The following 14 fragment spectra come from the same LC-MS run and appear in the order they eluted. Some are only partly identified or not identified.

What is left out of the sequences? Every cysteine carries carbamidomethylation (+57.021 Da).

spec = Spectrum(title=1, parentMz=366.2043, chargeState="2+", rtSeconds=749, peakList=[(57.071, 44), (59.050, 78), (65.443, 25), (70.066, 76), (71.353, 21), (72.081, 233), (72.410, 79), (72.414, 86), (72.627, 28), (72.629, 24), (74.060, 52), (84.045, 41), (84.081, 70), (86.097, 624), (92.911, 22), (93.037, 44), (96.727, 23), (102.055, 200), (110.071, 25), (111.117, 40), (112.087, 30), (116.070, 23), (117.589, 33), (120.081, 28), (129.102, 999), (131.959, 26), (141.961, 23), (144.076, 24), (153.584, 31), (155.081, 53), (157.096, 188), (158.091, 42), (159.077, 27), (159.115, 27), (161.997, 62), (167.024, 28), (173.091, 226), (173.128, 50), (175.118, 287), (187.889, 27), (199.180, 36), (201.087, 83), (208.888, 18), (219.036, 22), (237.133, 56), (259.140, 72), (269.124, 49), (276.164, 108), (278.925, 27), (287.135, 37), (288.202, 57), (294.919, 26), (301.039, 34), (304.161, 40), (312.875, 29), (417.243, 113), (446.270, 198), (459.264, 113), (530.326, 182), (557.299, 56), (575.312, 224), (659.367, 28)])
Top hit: GVEGITR (confidence 90%)
Calculated mass: 730.3974 Da | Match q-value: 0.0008 | Protein: Leucine--tRNA ligase (leuS, A0A0K2GJ43) | Measured neutral mass: 730.394 Da | Order taken from the database: G1-V2, G4-I5
Peak labels:
175.118,y(1)
276.164,y(2)
446.270,y(4)
575.312,y(5)
157.096,b(2)
158.091,y(1)-17
259.140,y(2)-17
129.102,a(2)
72.081,immonium V
74.060,immonium T
84.045,immonium E-18
86.097,immonium L/I
102.055,immonium E
112.087,immonium R-17

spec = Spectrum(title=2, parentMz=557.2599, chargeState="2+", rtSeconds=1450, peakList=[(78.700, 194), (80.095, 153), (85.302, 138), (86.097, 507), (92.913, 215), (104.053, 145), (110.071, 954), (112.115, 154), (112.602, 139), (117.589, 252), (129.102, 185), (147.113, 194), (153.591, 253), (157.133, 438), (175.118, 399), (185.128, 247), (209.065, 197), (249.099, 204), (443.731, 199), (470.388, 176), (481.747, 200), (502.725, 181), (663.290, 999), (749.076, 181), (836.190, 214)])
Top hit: ALEHPEMMR (confidence 90%)
Calculated mass: 1112.5107 Da | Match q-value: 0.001 | Protein: 2-dehydropantoate 2-reductase (NITMOv2_2466, A0A0K2GDD7) | Measured neutral mass: 1112.505 Da | Order taken from the database: A1-L2, E3-H4, P5-M8
Peak labels:
175.118,y(1)
663.290,y(5)
185.128,b(2)
157.133,a(2)
86.097,immonium L/I
104.053,immonium M
110.071,immonium H

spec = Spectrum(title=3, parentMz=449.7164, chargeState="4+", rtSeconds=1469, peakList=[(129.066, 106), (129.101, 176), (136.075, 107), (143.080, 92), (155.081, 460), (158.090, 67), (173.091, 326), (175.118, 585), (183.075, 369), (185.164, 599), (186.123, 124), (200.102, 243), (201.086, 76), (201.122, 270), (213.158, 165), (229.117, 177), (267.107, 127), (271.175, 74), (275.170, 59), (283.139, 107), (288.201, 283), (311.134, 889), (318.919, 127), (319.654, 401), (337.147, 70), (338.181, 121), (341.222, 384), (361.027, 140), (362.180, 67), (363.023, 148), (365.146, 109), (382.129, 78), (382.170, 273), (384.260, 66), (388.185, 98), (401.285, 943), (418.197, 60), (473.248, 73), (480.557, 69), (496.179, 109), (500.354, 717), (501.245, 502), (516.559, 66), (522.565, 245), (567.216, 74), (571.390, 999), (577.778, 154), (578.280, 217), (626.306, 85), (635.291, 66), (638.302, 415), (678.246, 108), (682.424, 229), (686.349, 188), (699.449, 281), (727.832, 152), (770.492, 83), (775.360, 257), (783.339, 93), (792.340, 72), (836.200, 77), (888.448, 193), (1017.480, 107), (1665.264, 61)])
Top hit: IVEANDHEIHHYYR (confidence 99%)
Calculated mass: 1794.8438 Da | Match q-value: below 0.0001 | Protein: Outer membrane protein assembly factor BamE domain-containing protein (NITMOv2_0246, A0A0K2G6X8) | Measured neutral mass: 1794.836 Da | Order taken from the database: I1-V2, A4-N5
Peak labels:
175.118,y(1)
338.181,y(2)
501.245,y(3)
638.302,y(4)
319.654,y(4)^2
775.360,y(5)
388.185,y(5)^2
888.448,y(6)
1017.480,y(7)
577.778,y(8)^2
635.291,y(9)^2
727.832,y(11)^2
792.340,y(12)^2
213.158,b(2)
158.090,y(1)-17
783.339,y(12)-18^2
185.164,a(2)
496.179,int(NDHE)
136.075,immonium Y
578.280,y(8)^2 13C

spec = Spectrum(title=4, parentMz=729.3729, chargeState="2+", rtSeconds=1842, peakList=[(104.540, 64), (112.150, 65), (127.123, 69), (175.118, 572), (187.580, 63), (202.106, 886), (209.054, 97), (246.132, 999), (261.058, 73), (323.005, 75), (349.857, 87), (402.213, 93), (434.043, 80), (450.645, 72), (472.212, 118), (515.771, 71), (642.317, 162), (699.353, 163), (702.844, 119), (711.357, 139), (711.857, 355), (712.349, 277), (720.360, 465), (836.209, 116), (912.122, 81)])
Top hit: RAEDNLRELADR (confidence 90%)
Calculated mass: 1456.7383 Da | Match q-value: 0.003 | Protein: YtxH domain-containing protein (NITMOv2_3430, A0A0K2GGS7) | Measured neutral mass: 1456.731 Da | Order taken from the database: R1-D4, N5-L6, R7-D11
Peak labels:
175.118,y(1)
472.212,b(4)
699.353,b(6)
642.317,b(11)^2
720.360,parent-18^2

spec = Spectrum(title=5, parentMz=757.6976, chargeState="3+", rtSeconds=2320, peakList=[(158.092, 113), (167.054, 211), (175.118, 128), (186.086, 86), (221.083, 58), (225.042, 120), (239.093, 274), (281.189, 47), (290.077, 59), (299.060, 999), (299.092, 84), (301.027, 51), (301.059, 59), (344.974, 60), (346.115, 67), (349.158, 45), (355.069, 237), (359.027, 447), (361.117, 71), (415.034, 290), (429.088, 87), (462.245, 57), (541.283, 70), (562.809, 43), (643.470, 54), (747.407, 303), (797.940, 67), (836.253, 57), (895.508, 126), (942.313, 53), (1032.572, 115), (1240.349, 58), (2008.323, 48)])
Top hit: NACEAMTPGGHLHIQITQHR (confidence 90%)
Calculated mass: 2270.0797 Da | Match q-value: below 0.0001 | Protein: histidine kinase (NITMOv2_0569, A0A0K2G7U8) | Measured neutral mass: 2270.071 Da | Order taken from the database: N1-A2, E4-M6, P8-L12, I14-I16, T17-H19
Peak labels:
175.118,y(1)
541.283,y(4)
895.508,y(7)
1032.572,y(8)
747.407,y(13)^2
797.940,y(14)^2
186.086,b(2)
346.115,b(3)
158.092,a(2)
349.158,int(PGGH)
361.117,int(ACE)
462.245,int(PGGHL)

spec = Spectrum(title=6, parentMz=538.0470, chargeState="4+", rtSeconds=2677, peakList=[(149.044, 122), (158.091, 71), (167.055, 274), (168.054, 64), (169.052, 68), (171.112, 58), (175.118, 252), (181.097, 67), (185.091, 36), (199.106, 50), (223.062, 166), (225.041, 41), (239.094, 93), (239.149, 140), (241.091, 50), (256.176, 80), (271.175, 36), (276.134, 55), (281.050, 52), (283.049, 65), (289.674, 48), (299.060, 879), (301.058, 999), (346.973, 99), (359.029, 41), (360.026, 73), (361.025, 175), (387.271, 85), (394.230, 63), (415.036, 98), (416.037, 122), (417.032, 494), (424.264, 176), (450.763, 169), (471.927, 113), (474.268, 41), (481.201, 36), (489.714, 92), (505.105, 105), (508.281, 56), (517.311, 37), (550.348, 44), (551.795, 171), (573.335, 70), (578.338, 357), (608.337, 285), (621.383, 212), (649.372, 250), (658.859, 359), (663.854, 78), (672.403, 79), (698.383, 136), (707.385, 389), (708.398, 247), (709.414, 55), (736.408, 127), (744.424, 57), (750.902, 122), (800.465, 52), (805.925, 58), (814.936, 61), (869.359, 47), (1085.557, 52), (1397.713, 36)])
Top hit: VRPAPGASPTLSDREVEVLR (confidence 99%)
Calculated mass: 2148.1651 Da | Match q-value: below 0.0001 | Protein: Putative Fimbriae Z protein (NITMOv2_3919, A0A0K2GHG9) | Measured neutral mass: 2148.159 Da | Order taken from the database: V1-R2, P3-A4, E15-E17, V18-L19
Peak labels:
175.118,y(1)
387.271,y(3)
744.424,y(6)
450.763,y(7)^2
508.281,y(8)^2
551.795,y(9)^2
608.337,y(10)^2
658.859,y(11)^2
707.385,y(12)^2
471.927,y(12)^3
750.902,y(13)^2
814.936,y(15)^2
256.176,b(2)
424.264,b(4)
578.338,b(6)
289.674,b(6)^2
649.372,b(7)
736.408,b(8)
158.091,y(1)-17
271.175,y(2)-17
1085.557,y(9)-17
698.383,y(12)-18^2
805.925,y(15)-18^2
239.149,b(2)-17
550.348,a(6)
621.383,a(7)
Likely co-fragmented peptide: AGFQVVEAVR (2+), giving b(3) 276.134, y(4) 474.268, y(5) 573.335, y(6) 672.403, y(7) 800.465

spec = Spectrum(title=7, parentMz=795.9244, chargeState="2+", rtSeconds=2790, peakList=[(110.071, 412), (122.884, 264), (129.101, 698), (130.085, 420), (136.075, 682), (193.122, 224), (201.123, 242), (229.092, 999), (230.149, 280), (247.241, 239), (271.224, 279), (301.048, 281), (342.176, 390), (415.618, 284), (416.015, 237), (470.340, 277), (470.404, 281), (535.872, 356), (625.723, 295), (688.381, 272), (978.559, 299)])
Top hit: NNLEAAKEVAYQIK (confidence 60%)
Measured neutral mass: 1589.834 Da
Peak labels:
978.559,y(8)
229.092,b(2)
342.176,b(3)
129.101,y(1)-18
130.085,y(1)-17
136.075,immonium Y

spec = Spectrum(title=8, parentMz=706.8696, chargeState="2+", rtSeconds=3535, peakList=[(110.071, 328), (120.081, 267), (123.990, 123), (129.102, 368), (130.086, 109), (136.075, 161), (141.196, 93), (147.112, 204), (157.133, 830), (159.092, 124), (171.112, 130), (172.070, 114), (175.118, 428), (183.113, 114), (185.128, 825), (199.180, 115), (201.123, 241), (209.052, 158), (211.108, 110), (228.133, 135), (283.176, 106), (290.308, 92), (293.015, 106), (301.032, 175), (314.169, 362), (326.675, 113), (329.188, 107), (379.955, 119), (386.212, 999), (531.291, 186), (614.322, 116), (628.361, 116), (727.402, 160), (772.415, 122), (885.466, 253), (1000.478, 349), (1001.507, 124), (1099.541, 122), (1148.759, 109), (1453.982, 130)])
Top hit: AIEVDGTLIDGPGR (confidence 99%)
Calculated mass: 1411.7307 Da | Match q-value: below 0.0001 | Protein: Putative 3-methyladenine DNA glycosylase (NITMOv2_0567, A0A0K2G7S1) | Measured neutral mass: 1411.725 Da | Order taken from the database: A1-I2, V4-D5, G6-T7, I9-D10, P12-G13
Peak labels:
175.118,y(1)
329.188,y(3)
386.212,y(4)
614.322,y(6)
727.402,y(7)
885.466,y(9)
185.128,b(2)
314.169,b(3)
157.133,a(2)

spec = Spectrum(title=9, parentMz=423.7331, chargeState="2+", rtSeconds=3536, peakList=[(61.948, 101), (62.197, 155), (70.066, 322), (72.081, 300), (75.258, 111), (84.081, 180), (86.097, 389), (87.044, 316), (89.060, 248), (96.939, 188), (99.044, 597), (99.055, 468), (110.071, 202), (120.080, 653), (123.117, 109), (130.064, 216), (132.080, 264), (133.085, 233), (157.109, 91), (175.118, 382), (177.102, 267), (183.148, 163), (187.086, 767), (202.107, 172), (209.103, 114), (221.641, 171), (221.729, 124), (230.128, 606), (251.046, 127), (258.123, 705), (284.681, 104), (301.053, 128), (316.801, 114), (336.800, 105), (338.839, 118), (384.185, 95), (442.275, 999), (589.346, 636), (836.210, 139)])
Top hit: AWFPIGR (confidence 95%)
Calculated mass: 845.4548 Da | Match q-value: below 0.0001 | Protein: HIRAN domain family (NITMOv2_1463, A0A0K2GAB7) | Measured neutral mass: 845.452 Da | Order taken from the database: A1-W2, P4-G6
Peak labels:
175.118,y(1)
442.275,y(4)
221.641,y(4)^2
589.346,y(5)
258.123,b(2)
157.109,y(1)-18
230.128,a(2)
70.066,immonium P
86.097,immonium L/I
120.080,immonium F

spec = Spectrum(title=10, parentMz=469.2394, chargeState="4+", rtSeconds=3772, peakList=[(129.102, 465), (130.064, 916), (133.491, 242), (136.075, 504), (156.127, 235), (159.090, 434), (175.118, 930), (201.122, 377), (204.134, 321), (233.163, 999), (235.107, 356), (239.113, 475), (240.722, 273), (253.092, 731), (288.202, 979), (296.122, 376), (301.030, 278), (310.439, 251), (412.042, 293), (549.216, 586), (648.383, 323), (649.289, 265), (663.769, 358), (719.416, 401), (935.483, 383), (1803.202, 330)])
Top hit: DHPDTIFLSEAFTRPK (confidence 90%)
Calculated mass: 1872.9370 Da | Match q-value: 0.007 | Protein: Alpha-1,4-glucan:maltose-1-phosphate maltosyltransferase (glgE, A0A0K2GI06) | Measured neutral mass: 1872.928 Da | Order taken from the database: D1-H2, P3-L8, S9-E10, F12-K16
Peak labels:
648.383,y(5)
719.416,y(6)
935.483,y(8)
253.092,b(2)
129.102,y(1)-18

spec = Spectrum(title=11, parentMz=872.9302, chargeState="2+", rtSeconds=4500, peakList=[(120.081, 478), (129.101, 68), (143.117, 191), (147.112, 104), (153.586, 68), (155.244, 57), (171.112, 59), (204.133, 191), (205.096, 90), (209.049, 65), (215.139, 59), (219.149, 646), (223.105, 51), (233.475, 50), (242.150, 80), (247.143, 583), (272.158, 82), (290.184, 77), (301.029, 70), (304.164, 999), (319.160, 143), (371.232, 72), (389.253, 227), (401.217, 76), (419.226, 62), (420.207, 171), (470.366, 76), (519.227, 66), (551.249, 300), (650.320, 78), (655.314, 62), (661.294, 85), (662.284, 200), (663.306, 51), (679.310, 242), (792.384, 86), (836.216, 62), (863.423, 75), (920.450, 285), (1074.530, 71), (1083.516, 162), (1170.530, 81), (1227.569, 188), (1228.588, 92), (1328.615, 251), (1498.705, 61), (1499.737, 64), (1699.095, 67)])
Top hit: VFGITGSYGAIQMTDGK (confidence 99%)
Calculated mass: 1743.8502 Da | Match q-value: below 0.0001 | Protein: YhdP central domain-containing protein (NITMOv2_3250, A0A0K2GFA7) | Measured neutral mass: 1743.846 Da | Order taken from the database: V1-F2
Peak labels:
147.112,y(1)
204.133,y(2)
319.160,y(3)
420.207,y(4)
551.249,y(5)
679.310,y(6)
792.384,y(7)
863.423,y(8)
920.450,y(9)
1083.516,y(10)
1170.530,y(11)
1227.569,y(12)
1328.615,y(13)
1498.705,y(15)
247.143,b(2)
304.164,b(3)
129.101,y(1)-18
661.294,y(6)-18
662.284,y(6)-17
219.149,a(2)
143.117,int(GI-28)
171.112,int(GI)
205.096,int(FG)
215.139,int(IT)
242.150,int(IQ)
272.158,int(GIT)
419.226,int(FGIT)
120.081,immonium F

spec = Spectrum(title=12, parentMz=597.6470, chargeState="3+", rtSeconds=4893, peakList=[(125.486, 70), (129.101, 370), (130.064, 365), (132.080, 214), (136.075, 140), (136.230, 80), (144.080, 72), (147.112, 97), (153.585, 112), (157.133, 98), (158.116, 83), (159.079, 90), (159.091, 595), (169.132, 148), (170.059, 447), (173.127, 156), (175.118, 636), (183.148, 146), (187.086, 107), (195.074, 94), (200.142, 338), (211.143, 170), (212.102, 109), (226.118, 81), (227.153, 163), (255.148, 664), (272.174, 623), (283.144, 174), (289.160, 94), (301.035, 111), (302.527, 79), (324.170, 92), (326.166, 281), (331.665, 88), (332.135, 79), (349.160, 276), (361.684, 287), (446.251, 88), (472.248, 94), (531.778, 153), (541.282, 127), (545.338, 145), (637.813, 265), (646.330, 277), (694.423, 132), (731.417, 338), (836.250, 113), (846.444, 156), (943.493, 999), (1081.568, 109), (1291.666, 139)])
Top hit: WLSIPNHPDWSVAIR (confidence 90%)
Calculated mass: 1789.9264 Da | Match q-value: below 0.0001 | Protein: Putative long-chain fatty acid outer membrane transporter (NITMOv2_1031, A0A0K2GA58) | Measured neutral mass: 1789.919 Da | Order taken from the database: W1-I4, P5-H7, S11-I14
Peak labels:
175.118,y(1)
545.338,y(5)
731.417,y(6)
846.444,y(7)
943.493,y(8)
472.248,y(8)^2
1291.666,y(11)
646.330,y(11)^2
531.778,y(9)-18^2
637.813,y(11)-17^2
272.174,a(2)
183.148,int(IP-28)
211.143,int(IP)
212.102,int(PN)
349.160,int(PNH)
159.091,immonium W

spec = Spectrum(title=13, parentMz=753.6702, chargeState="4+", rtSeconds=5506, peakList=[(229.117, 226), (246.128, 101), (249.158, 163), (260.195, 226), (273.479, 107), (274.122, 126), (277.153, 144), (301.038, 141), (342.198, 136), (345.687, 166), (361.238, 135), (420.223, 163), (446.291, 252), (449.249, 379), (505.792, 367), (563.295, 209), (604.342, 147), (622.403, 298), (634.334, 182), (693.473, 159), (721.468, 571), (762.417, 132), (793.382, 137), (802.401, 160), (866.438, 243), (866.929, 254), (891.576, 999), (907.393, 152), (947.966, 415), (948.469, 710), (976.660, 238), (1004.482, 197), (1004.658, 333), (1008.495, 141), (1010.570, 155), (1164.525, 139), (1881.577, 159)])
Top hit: VRVPIGVIGIIYESRPNVTADSAALCLK (confidence 90%)
Calculated mass: 3010.6638 Da | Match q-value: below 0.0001 | Protein: Gamma-glutamyl phosphate reductase (proA, A0A0K2GFW8) | Measured neutral mass: 3010.652 Da | Order taken from the database: V1-G6, I8-G9, E13-T19, A20-D21, S22-A23, A24-L25, L27-K28
Peak labels:
260.195,y(2)
420.223,y(3)
604.342,y(5)
762.417,y(7)
948.469,y(9)
866.438,y(16)^2
947.966,y(17)^2
622.403,b(6)
721.468,b(7)
361.238,b(7)^2
891.576,b(9)
446.291,b(9)^2
1004.658,b(10)
693.473,a(7)
976.660,a(10)
246.128,int(LC-28)
249.158,int(IY-28)
274.122,int(LC)
277.153,int(IY)

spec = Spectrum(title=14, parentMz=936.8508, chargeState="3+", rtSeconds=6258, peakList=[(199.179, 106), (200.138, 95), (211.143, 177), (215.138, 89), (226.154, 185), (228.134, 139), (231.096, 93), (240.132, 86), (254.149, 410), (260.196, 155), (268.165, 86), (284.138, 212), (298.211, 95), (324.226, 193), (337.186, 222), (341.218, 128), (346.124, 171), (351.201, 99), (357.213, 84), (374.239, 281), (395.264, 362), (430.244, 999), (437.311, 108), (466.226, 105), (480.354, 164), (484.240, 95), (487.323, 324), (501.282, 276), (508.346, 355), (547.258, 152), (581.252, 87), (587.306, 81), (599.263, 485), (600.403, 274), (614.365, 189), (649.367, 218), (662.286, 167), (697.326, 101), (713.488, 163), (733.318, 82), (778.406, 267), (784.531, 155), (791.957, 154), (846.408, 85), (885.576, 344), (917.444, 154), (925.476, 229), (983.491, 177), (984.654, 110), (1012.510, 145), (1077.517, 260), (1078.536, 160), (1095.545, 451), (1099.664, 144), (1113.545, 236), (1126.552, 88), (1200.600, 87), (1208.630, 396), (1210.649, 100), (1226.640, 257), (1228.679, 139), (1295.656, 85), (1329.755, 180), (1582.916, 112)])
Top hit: IEGVLHEFSTIPGVTEDVTAIILNIK (confidence 99%)
Calculated mass: 2807.5321 Da | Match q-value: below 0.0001 | Protein: DNA-directed RNA polymerase subunit alpha (rpoA, A0A0K2G9L2) | Measured neutral mass: 2807.531 Da | Order taken from the database: I1-H6, P12-V14, T15-E16, I25-K26
Peak labels:
260.196,y(2)
374.239,y(3)
487.323,y(4)
600.403,y(5)
713.488,y(6)
784.531,y(7)
885.576,y(8)
984.654,y(9)
1099.664,y(10)
1329.755,y(12)
1582.916,y(15)
791.957,y(15)^2
649.367,b(6)
778.406,b(7)
925.476,b(8)
1012.510,b(9)
1113.545,b(10)
1226.640,b(11)
357.213,y(3)-17
1095.545,b(10)-18
1208.630,b(11)-18
215.138,a(2)
254.149,int(PGV)
268.165,int(IPG)
298.211,int(AII)
341.218,int(ILN)
346.124,int(TED)
484.240,int(PGVTE)
599.263,int(PGVTED)

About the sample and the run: Sample from Nitrospira moscoviensis. Conditions of this sample: run type: fraction series; strain: M-1; genome: NZ_CP011801.1; material: cells; medium: NOB mineral salts medium with nitrite; setting: membrane bioreactor, steady state; extract: soluble protein fraction, high pH reversed-phase fractionated; fraction: high pH fraction 8. For digestion, trypsin was used. Data were collected on Q Exactive.